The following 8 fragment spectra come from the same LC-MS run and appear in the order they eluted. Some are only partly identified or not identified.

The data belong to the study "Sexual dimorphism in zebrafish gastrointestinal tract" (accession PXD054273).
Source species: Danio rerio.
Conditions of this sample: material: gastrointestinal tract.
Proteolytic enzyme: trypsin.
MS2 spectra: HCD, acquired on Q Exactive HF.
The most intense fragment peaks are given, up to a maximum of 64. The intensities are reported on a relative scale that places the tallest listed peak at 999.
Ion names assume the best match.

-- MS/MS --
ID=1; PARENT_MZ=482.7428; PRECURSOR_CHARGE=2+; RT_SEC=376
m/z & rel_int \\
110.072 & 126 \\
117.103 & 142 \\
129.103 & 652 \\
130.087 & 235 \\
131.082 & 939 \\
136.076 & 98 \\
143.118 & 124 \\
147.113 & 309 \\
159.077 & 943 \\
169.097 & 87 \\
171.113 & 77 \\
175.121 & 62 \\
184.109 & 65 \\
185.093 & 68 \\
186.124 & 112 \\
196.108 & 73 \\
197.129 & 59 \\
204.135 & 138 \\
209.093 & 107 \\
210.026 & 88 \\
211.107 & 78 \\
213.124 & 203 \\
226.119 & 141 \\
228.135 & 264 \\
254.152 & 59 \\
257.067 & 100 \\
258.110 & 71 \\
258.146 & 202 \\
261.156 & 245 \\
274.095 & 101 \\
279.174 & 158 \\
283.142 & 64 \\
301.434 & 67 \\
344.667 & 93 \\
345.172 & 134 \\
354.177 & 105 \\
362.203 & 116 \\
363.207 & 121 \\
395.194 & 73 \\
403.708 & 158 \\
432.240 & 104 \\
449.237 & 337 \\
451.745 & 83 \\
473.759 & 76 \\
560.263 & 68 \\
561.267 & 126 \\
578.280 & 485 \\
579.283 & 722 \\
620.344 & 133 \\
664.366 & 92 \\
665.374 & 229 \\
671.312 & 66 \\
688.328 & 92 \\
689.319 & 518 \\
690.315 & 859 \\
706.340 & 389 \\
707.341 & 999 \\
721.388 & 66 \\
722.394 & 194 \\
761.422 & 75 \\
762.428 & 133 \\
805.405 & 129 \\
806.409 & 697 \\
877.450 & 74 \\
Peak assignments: 147.113 = y1, 204.135 = y2, 261.156 = y3, 362.203 = y4, 449.237 = y5, 578.280 = y6, 706.340 = y7, 805.405 = y8, 159.077 = b2, 258.146 = b3, 129.103 = y1-H2O, 130.087 = y1-NH3, 186.124 = y2-H2O, 560.263 = y6-H2O, 688.328 = y7-H2O, 344.667 = y7-H2O++, 131.082 = a2, 345.172 = y7-H2O++ M+1, 561.267 = y6-H2O M+1, 579.283 = y6 M+1, 707.341 = y7 M+1, 806.409 = y8 M+1
Candidates, best first:
1) SAVQESTGGK via the M+1 peak | 99%
Calculated mass: 962.4669 Da
From protein: Si:dkey-31f5.1 (slc26a3.2, Q1RLN9)
Order taken from the database: S1-A2

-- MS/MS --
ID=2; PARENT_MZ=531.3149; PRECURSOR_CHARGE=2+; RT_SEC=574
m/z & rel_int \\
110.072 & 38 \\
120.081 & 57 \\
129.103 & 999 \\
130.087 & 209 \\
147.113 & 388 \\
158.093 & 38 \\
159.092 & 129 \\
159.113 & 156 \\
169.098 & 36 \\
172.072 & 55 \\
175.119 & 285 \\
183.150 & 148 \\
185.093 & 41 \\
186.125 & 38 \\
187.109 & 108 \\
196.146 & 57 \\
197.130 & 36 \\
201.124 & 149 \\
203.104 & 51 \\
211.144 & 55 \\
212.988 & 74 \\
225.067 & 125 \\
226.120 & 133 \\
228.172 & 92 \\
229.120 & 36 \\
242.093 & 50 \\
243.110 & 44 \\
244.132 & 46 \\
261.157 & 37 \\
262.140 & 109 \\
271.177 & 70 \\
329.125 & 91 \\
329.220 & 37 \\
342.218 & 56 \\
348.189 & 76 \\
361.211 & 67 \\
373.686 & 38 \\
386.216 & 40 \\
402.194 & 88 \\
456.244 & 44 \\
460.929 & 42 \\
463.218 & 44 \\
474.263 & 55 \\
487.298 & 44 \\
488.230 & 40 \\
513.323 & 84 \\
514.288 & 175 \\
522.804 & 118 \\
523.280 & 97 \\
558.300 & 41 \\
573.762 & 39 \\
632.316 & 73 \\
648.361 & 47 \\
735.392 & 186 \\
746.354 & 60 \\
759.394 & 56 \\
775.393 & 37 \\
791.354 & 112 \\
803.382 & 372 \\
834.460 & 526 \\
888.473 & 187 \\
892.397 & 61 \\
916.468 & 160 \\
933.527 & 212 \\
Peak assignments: 147.113 = y1, 262.140 = y2, 361.211 = y3, 648.361 = y6, 735.392 = y7, 834.460 = y8, 933.527 = y9, 228.172 = b2, 129.103 = y1-H2O, 130.087 = y1-NH3, 244.132 = y2-H2O, 211.144 = b2-NH3, 522.804 = p-NH3++
Candidates, best first:
1) KVVSSSIVDK | 99%
Calculated mass: 1060.6128 Da
From protein: 26S proteasome regulatory subunit 10B (psmc6, Q6DRD2)
Order taken from the database: S5-I7

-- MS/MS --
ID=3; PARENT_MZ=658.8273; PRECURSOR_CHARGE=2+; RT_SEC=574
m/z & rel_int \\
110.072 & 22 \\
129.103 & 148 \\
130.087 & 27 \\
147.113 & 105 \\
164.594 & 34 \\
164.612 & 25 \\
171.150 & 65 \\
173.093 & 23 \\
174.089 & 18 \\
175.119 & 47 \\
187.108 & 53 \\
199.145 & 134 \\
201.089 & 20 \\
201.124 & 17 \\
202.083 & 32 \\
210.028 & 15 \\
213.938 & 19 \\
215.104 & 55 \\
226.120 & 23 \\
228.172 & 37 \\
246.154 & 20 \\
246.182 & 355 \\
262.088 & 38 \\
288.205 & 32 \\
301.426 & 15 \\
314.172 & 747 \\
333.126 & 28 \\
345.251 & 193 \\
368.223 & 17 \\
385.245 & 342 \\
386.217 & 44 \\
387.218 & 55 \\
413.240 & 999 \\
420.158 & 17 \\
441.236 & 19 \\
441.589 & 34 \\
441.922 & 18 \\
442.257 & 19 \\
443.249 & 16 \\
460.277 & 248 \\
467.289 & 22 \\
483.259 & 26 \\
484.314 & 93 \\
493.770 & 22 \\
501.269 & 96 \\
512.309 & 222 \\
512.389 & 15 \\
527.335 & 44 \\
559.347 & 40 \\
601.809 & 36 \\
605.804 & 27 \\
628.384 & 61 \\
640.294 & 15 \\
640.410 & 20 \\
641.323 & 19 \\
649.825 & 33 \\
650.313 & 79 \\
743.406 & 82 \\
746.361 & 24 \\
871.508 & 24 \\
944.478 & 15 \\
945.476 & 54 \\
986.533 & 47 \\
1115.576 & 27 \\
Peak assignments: 175.119 = y1, 246.154 = y2, 527.335 = y5, 628.384 = y6, 743.406 = y7, 871.508 = y8, 986.533 = y9, 493.770 = y9++, 1115.576 = y10, 601.809 = y11++, 202.083 = b2, 174.089 = a2, 649.825 = p-H2O++, 650.313 = p-NH3++
Candidates, best first:
1) NSEDKDTPALAR | 90%
Calculated mass: 1315.6368 Da
From protein: E3 ubiquitin-protein ligase HUWE1 isoform X1 (huwe1, A0AC58IK23)
Order taken from the database: P8-L10

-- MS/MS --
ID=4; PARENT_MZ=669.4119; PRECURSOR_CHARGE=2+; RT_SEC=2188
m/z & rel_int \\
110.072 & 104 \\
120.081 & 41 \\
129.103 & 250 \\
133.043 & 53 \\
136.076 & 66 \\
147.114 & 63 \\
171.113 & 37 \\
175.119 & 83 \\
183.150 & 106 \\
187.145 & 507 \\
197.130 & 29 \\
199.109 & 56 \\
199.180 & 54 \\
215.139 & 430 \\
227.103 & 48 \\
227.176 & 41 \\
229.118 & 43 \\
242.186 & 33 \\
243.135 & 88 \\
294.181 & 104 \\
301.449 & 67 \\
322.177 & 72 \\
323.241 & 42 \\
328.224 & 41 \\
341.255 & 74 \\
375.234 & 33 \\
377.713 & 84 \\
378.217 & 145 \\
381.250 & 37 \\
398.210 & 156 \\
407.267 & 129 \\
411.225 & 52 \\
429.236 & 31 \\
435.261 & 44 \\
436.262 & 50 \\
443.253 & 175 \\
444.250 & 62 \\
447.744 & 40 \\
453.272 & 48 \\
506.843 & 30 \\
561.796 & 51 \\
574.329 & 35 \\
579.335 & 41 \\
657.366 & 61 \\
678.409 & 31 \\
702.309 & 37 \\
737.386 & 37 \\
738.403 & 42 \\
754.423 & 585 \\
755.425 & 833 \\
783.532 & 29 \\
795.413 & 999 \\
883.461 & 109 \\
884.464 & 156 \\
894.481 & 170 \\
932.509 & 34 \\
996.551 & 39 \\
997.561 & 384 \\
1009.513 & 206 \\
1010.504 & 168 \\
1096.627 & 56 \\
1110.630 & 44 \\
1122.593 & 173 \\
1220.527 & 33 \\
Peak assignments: none made
Candidates, best first: unknown

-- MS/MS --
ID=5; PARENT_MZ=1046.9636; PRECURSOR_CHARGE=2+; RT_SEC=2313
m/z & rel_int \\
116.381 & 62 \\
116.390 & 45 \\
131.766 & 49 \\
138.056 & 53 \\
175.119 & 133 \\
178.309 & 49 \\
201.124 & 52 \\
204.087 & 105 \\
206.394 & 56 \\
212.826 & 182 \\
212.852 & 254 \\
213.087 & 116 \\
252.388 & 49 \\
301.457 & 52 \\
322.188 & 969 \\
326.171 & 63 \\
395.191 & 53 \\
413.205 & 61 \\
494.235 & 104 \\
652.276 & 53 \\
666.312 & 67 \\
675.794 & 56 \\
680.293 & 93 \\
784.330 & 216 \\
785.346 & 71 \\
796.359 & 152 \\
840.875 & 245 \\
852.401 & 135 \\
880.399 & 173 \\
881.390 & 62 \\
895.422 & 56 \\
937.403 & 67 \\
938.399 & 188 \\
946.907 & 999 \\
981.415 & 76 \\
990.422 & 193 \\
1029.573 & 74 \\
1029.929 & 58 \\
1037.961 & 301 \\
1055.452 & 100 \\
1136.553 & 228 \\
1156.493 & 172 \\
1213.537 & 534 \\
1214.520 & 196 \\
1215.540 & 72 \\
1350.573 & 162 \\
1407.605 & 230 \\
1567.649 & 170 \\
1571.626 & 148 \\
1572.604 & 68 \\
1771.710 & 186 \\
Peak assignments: none made
Candidates, best first: no peptide assigned

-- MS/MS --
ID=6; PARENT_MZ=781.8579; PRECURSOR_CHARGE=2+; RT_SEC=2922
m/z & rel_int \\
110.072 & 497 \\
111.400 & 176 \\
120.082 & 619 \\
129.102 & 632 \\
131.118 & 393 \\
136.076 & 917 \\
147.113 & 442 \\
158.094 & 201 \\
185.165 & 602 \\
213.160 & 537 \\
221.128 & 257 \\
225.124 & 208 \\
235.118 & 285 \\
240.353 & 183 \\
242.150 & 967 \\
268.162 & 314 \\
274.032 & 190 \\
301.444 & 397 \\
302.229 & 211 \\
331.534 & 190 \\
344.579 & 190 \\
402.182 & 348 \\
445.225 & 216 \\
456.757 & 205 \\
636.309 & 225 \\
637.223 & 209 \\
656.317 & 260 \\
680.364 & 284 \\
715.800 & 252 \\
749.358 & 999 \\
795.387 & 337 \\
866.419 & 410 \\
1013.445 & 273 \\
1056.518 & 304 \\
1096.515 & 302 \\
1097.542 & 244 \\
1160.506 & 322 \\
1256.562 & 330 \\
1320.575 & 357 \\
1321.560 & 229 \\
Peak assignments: 147.113 = y1, 680.364 = y6, 795.387 = y7, 866.419 = y8, 1013.445 = y9, 1160.506 = y10, 1320.575 = y11, 242.150 = b2, 402.182 = b3, 129.102 = y1-H2O, 1256.562 = y11-CH4SO, 715.800 = y12-H2O++, 225.124 = b2-NH3, 749.358 = p-CH4SO++, 120.082 = imm. F
Candidates, best first:
1) IQC[Carbamidomethyl]FM[Oxidation]ADTGEFVK via the M+1 peak | 99%
Calculated mass: 1560.6953 Da
From protein: Peptidyl-glycine alpha-amidating monooxygenase isoform X1 (pam, A0A8M2B2D2)
Order taken from the database: I1-Q2, T8-V12

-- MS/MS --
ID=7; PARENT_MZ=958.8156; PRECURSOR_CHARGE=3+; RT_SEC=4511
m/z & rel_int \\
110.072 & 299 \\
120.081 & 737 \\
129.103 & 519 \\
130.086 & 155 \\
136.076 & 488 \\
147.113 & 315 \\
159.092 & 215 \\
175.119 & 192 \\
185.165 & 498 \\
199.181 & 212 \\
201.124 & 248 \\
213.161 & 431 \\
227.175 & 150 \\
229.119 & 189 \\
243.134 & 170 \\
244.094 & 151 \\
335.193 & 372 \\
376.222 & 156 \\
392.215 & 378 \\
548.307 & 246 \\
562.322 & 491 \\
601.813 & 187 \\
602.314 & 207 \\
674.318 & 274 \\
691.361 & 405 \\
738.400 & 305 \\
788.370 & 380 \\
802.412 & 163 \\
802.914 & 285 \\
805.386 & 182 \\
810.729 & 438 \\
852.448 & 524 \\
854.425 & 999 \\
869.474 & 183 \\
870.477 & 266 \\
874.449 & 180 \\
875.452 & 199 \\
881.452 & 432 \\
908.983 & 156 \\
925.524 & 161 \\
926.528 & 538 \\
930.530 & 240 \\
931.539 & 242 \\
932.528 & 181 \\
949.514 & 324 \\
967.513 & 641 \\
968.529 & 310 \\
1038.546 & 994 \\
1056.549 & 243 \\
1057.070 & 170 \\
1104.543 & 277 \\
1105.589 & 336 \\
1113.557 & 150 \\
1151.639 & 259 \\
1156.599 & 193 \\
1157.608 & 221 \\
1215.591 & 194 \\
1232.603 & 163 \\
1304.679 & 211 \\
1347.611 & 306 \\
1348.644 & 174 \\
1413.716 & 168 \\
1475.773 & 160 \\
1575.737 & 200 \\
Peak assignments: 147.113 = y1, 335.193 = y3, 392.215 = y4, 562.322 = y6, 691.361 = y7, 854.425 = y8, 967.513 = y9, 1038.546 = y10, 1151.639 = y11, 1413.716 = y13, 227.175 = b2, 874.449 = b7, 1104.543 = b9, 1232.603 = b10, 1347.611 = b11, 674.318 = b11++, 1575.737 = b13, 788.370 = b13++, 129.103 = y1-H2O, 130.086 = y1-NH3, 159.092 = y3-H2O++, 949.514 = y9-H2O, 1215.591 = b10-NH3, 199.181 = a2, 201.124 = int(DL-CO), 229.119 = int(DL), 244.094 = int(QD), 110.072 = imm. H, 120.081 = imm. F, 136.076 = imm. Y, 875.452 = b7 M+1
Candidates, best first:
1) LIFHTFDTEQDLDFLALYEGIGSTK via the M+1 peak | 99%
Calculated mass: 2872.4171 Da
From protein: Enteropeptidase (tmprss15, A0AB32TAA8)
Order taken from the database: F3-D7, T8-E9, G20-I21, S23-T24

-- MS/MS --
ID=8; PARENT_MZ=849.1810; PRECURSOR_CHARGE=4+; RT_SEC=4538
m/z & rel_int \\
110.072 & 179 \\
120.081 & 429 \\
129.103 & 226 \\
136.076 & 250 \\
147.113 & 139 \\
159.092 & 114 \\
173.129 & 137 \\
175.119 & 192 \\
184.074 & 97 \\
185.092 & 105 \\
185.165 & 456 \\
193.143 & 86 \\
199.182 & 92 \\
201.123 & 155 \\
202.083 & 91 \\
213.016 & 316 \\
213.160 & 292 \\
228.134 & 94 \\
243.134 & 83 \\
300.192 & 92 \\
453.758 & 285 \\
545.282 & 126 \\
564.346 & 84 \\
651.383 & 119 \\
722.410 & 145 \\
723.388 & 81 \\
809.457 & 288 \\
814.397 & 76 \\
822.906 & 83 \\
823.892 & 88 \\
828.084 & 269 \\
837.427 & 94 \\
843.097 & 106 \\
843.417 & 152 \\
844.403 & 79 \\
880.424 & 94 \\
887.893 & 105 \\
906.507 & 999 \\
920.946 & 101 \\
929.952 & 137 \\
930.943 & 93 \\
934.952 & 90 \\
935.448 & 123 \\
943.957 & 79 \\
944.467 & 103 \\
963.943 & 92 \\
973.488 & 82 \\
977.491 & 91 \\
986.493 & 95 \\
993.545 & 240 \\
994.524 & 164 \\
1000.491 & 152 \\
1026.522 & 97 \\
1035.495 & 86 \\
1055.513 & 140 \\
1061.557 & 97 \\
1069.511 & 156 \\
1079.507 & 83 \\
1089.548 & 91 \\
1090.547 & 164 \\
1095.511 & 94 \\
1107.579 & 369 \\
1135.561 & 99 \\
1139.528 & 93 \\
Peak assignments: none made
Candidates, best first: unassigned